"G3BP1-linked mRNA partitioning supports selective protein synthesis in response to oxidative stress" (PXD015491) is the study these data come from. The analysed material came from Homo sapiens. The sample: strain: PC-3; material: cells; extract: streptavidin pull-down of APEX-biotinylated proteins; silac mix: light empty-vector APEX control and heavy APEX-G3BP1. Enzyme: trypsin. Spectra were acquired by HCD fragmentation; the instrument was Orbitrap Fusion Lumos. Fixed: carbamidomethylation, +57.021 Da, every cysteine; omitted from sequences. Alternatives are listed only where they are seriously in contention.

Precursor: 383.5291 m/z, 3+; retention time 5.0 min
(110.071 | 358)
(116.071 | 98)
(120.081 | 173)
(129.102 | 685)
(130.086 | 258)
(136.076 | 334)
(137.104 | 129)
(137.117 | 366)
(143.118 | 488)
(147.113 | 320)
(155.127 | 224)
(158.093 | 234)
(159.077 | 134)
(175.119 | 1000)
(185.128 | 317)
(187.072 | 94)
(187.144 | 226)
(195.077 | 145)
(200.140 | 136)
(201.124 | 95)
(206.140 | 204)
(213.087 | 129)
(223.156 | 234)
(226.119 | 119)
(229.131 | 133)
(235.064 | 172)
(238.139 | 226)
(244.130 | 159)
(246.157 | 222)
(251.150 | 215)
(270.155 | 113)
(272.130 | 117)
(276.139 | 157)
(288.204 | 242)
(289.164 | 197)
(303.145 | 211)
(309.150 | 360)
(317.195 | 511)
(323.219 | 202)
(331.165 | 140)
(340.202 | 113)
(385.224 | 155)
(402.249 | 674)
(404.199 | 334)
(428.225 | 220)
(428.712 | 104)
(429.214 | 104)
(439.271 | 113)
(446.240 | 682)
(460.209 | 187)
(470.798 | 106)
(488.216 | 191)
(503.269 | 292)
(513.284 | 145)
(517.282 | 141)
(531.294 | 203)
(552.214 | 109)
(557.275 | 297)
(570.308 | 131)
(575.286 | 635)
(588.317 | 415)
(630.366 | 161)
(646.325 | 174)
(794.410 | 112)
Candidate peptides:
- M[Oxidation]KQVAEEAAR (confidence 0.99)
Modifications: oxidation on M1
Molecular formula: C46H81N15O17S
Theoretical neutral mass: 1147.5656 Da
Error: -0.1 ppm
Explained intensity: 34%
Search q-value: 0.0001
Source protein: Plectin (PLEC, Q15149)
Taxon: Homo sapiens
Observed mass: 1147.565 Da
Residues whose order the peaks leave open: M1-K2
Interpreted peaks: 158.093 y1-NH3, 175.119 y1, 229.131 y2-NH3, 246.157 y2, 276.139 b2, 317.195 y3, 340.202 b3-CH4SO, 404.199 b3, 428.225 y4-H2O, 428.712 y8-NH3^2, 429.214 y4-NH3, 439.271 b4-CH4SO, 446.240 y4, 503.269 b4, 557.275 b5-NH3, 575.286 y5, 646.325 y6